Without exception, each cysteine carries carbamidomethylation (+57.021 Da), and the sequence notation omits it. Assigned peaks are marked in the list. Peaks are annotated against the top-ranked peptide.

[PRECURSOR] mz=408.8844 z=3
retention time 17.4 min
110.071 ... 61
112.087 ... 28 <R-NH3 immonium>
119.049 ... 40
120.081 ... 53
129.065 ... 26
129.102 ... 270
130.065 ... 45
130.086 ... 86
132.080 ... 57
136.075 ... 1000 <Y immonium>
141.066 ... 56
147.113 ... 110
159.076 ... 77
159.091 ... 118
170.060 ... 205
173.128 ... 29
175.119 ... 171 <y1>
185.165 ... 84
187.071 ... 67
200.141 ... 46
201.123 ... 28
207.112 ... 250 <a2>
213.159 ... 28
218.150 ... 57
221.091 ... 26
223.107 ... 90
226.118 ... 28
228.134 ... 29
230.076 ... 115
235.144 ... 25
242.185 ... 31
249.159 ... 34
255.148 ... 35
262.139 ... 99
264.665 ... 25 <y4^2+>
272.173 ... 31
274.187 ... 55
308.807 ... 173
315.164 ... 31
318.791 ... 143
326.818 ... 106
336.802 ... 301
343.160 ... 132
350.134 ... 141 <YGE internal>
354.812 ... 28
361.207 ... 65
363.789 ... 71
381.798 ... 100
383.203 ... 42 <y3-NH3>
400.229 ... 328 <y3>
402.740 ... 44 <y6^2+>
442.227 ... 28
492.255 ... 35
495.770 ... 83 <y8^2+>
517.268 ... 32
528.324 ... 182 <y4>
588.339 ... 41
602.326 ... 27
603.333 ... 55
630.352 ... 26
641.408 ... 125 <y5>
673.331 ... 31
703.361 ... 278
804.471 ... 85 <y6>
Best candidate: AYGEYLKPQR (confidence 99%)
Calculated mass: 1223.6299 Da; Precursor error: +1.2 ppm

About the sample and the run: Digest: trypsin. Which instrument and fragmentation? Q Exactive and HCD.